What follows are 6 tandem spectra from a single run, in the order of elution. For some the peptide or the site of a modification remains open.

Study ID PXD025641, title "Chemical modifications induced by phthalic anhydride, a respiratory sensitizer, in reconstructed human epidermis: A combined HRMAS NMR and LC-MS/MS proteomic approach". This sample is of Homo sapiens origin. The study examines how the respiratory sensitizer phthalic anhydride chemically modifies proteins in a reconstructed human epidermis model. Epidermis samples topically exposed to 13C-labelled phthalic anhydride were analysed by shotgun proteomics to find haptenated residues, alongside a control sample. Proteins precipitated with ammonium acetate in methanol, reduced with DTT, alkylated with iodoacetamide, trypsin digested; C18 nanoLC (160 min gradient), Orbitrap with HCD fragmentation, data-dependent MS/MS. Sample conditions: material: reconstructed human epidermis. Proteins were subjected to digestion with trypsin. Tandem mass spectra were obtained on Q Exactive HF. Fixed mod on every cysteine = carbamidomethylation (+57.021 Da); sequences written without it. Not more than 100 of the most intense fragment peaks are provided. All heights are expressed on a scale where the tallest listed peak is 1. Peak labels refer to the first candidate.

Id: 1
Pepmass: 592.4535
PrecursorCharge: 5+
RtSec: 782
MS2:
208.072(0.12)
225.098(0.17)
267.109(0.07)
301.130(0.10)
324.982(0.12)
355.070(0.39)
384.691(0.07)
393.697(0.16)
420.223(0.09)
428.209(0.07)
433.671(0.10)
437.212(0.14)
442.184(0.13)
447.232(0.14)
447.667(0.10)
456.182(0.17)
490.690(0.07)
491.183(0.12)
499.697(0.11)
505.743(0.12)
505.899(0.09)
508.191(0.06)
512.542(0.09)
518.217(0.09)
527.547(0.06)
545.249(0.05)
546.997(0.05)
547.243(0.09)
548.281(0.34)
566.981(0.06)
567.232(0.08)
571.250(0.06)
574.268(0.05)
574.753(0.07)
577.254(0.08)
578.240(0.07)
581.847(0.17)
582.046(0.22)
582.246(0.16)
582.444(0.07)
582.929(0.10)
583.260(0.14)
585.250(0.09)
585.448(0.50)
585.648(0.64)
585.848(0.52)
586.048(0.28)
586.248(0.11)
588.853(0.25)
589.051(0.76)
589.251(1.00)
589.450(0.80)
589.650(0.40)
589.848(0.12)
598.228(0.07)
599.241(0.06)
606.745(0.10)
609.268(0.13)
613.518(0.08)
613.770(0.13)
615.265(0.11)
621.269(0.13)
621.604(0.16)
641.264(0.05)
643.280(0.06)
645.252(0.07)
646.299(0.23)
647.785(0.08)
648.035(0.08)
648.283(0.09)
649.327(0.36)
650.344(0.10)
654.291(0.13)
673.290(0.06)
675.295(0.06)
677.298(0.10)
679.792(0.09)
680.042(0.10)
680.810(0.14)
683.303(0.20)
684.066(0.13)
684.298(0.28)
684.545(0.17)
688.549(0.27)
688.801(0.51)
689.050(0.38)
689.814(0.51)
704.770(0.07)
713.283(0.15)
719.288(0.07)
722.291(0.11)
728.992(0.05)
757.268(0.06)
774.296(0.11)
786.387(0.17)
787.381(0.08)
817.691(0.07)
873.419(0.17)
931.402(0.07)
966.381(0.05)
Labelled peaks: no assignments
Possible peptides: none found

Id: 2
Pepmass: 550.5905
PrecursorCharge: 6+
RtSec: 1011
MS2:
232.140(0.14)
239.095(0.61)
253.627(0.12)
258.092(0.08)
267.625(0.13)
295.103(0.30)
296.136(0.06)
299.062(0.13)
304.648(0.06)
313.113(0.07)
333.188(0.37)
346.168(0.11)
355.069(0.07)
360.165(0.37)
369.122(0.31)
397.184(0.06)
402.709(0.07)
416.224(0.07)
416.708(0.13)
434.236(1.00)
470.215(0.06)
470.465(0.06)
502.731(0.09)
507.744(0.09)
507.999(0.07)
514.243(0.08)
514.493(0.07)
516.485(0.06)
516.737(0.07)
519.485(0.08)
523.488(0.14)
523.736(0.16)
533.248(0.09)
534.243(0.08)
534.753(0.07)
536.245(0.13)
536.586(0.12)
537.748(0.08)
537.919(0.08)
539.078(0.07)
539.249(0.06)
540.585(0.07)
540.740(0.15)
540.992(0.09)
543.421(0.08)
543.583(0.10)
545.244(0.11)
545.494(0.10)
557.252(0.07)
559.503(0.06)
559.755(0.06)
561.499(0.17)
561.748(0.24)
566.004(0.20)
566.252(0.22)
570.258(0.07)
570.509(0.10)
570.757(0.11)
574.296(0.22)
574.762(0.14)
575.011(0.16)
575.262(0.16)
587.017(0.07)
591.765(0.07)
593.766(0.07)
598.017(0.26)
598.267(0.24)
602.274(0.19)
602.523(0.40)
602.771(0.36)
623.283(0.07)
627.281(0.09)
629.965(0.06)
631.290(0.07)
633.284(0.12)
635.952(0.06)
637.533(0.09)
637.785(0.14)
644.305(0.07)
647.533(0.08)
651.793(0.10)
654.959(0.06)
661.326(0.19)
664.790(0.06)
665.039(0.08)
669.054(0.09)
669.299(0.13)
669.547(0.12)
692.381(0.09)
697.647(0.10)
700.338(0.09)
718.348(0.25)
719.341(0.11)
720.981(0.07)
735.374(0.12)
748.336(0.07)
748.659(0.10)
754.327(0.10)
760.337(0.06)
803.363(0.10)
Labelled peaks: y2 232.14, y3 333.19, y4 434.24, b3 296.14, b4 397.18, b5 534.24, b5++ 267.63, b7++ 360.17, b8++ 416.71, b10++ 502.73, b19+++ 635.95, b20+++ 654.96, b21+++ 697.65, b23+++ 760.34, y4-H2O 416.22, b13-H2O++ 623.28
Possible peptides:
1. HGTTHGQIGDTTGHSHSGHGQSTQ[Deamidated]RGSRTTGR with an M+1 precursor (30%)
2. HGTTHGQIGDTTGHSHSGHGQ[Deamidated]STQRGSRTTGR with an M+1 precursor (30%)
3. HGTTHGQIGDTTGHSHSGHGQSTQRGSRTTGR with an M+2 precursor (25%)

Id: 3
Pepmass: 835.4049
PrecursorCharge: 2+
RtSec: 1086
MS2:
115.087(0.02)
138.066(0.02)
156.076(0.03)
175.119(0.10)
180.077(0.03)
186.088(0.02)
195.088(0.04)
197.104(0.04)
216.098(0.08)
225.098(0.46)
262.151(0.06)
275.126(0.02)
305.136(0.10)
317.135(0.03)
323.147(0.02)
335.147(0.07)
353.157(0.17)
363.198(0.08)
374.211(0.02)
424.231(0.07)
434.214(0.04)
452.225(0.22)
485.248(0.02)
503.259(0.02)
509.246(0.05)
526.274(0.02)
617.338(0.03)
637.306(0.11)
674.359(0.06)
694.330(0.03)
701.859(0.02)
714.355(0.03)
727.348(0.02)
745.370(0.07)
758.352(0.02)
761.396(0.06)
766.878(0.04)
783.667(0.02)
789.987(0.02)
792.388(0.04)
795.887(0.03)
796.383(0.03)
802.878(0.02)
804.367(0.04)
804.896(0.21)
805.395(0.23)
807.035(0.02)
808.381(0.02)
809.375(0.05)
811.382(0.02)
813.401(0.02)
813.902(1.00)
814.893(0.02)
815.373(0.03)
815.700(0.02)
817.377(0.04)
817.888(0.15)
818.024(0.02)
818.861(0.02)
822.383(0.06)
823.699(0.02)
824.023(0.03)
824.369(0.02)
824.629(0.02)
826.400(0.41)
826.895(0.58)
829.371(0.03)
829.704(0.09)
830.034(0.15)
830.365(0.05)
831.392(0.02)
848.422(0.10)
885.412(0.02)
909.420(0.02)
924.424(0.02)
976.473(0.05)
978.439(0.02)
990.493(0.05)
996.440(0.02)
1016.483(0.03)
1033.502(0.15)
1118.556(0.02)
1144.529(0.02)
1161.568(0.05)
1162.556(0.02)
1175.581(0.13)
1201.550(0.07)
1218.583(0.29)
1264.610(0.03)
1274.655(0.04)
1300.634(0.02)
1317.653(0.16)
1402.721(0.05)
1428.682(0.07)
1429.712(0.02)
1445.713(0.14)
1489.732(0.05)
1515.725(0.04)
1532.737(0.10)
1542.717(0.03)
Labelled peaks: y1 175.12, y2 262.15, y3 363.20, y5 617.34, y6 674.36, y7 761.40, y8 848.42, y9 976.47, y10 1033.50, y11 1161.57, y12 1218.58, y13 1317.65, y14 1445.71, y15 1532.74, y15++ 766.88, b2 225.10, b3 353.16, b4 452.23, b5 509.25, b6 637.31, b7 694.33, b8 822.38, b9 909.42, y4-NH3 503.26, y8-NH3 831.39, y10-NH3 1016.48, y11-NH3 1144.53, y12-NH3 1201.55, y13-NH3 1300.63, y14-NH3 1428.68, y14-H2O++ 714.36, y15-NH3 1515.73, b3-H2O 335.15, b4-H2O 434.21, b10-H2O 978.44, a2 197.10, a4 424.23, precursor-H2O++ 826.40, precursor-NH3++ 826.90, internal GQ 186.09, internal SQ 216.10
Possible peptides:
1. HSQVGQGQSSGPR[Deamidated]TSR (90%)
Modifications: citrullination on R13
Calculated mass: 1668.7928 Da

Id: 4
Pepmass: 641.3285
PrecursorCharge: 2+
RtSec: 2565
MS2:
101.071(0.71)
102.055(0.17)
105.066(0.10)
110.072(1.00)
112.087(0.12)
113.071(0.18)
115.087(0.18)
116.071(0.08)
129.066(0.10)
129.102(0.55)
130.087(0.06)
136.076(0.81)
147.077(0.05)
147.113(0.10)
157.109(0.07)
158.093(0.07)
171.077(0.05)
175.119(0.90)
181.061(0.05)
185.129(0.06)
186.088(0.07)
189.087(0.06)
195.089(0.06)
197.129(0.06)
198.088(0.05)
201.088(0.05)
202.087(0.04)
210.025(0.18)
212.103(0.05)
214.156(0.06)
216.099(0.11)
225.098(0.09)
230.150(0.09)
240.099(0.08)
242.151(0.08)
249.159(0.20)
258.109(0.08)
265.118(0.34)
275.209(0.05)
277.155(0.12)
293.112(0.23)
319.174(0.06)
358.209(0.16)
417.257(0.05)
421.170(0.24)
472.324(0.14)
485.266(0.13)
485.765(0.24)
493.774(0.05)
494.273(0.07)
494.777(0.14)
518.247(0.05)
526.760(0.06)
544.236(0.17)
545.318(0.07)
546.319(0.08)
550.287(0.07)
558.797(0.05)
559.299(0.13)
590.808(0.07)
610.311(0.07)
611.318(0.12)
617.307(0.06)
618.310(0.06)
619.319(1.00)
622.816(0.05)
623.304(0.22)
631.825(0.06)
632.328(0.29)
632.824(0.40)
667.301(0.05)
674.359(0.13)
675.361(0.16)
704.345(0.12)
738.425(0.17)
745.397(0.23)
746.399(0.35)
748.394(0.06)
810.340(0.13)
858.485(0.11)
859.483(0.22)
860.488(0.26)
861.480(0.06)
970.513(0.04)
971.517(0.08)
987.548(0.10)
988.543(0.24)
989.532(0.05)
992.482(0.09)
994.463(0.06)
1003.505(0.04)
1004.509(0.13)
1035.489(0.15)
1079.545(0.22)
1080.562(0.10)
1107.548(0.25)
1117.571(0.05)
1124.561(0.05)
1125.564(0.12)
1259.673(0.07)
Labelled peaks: y1 175.12, y4 472.32, y6 738.43, y8++ 526.76, y9++ 590.81, b2 230.15, b4 544.24, b6 810.34, b8 994.46, b9 1107.55, y1-H2O 157.11, y1-NH3 158.09, y8-NH3 1035.49, y8-NH3++ 518.25, a9 1079.55, precursor-H2O++ 632.33, precursor-NH3++ 632.82, imm E 102.06, imm H 110.07, imm R-NH3 112.09, imm Y 136.08
Possible peptides:
1. TKYEHELALR, carrying a sodium ion in place of a proton (+21.982 Da) at an undetermined site (90%)

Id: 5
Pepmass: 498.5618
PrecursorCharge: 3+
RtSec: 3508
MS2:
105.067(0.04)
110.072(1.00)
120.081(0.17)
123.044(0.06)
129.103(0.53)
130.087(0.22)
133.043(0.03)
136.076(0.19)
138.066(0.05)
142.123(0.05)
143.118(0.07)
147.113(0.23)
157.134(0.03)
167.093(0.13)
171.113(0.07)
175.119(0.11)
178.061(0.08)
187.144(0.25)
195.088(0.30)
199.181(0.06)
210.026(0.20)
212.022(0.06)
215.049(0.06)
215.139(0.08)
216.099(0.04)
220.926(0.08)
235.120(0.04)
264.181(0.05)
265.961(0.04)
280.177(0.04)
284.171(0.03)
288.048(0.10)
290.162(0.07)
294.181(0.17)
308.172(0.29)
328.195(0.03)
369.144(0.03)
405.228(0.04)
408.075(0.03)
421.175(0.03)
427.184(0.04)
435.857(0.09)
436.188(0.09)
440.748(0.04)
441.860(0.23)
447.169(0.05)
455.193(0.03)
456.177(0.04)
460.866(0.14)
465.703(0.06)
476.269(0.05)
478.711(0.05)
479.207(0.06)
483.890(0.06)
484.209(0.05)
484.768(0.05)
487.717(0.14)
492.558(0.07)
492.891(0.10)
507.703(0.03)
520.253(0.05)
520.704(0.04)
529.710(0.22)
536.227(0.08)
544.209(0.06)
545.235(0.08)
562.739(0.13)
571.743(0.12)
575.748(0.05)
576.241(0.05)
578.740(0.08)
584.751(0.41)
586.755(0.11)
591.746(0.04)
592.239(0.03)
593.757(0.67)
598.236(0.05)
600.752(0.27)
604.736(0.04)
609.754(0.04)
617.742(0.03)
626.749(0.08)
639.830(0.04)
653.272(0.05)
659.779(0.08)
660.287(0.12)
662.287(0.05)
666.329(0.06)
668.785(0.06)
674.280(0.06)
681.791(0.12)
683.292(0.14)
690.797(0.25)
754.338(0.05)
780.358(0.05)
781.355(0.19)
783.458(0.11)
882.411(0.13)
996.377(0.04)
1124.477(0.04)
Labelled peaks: y1 147.11, y2 294.18, y8++ 487.72, y9++ 545.24, y10++ 593.76, y11++ 662.29, y11+++ 441.86, y12++ 690.80, y12+++ 460.87, b2 171.11, b3 308.17, b4 405.23, b5 520.25, b11++ 600.75, b12++ 674.28, y1-H2O 129.10, y1-NH3 130.09, y8-H2O++ 478.71, y8-NH3++ 479.21, y9-H2O++ 536.23, y10-H2O++ 584.75, y12-H2O++ 681.79, b3-H2O 290.16, b11-H2O++ 591.75, b11-NH3++ 592.24, a2 143.12, a3 280.18, precursor-H2O+++ 492.56, precursor-NH3+++ 492.89, internal GH-CO 167.09, internal TL-CO 187.14, internal GH 195.09, internal TL 215.14, internal HP 235.12, imm H 110.07, imm F 120.08
Possible peptides:
1. LGHPDTLNQGEFK plus a calcium ion in place of two protons (+37.947 Da), site not determined (90%)

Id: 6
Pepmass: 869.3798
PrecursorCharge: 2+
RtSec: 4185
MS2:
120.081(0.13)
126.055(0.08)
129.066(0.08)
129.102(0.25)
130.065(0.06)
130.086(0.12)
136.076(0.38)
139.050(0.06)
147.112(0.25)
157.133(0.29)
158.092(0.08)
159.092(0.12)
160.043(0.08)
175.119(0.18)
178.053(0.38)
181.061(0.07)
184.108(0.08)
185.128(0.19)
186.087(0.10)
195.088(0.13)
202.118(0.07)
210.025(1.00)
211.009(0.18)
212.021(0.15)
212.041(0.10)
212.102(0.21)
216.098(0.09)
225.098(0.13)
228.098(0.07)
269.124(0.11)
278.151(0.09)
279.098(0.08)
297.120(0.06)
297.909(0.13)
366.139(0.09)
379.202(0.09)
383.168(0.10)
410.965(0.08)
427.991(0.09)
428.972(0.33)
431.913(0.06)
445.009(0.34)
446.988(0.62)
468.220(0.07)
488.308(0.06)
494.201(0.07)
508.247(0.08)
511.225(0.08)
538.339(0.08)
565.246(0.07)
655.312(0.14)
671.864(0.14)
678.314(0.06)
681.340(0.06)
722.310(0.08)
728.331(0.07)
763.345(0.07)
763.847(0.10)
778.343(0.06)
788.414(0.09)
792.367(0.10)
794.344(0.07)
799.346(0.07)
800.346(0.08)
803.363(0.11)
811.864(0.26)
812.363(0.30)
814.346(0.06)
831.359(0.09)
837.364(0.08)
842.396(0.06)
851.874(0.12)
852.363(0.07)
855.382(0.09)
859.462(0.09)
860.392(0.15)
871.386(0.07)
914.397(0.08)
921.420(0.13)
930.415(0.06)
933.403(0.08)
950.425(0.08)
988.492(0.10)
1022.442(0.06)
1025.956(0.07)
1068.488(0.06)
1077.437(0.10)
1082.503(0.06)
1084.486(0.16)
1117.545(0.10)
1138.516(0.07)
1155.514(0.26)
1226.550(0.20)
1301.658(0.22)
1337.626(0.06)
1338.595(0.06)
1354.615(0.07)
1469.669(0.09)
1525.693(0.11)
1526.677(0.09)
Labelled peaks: y1 147.11, y2 278.15, y3 379.20, y4 508.25, y5 655.31, y6 792.37, y7 921.42, y8 1084.49, y9 1155.51, y10 1226.55, y11 1354.62, y13 1525.69, y13++ 763.35, y14++ 811.86, b2 212.10, b3 269.12, b4 383.17, b5 511.23, y1-H2O 129.10, y1-NH3 130.09, y14-NH3++ 803.36, b4-NH3 366.14, b5-NH3 494.20, b6-NH3 565.25, b8-NH3 799.35, a2 184.11, precursor-NH3++ 860.39, internal PGNQA 468.22, imm F 120.08, imm Y 136.08, y13++ isotope 763.85, b8-NH3 isotope 800.35, y14++ isotope 812.36
Possible peptides:
1. NPGNQAAYEHFETMK with an M+1 precursor (90%)
Modifications: none
Calculated mass: 1735.7624 Da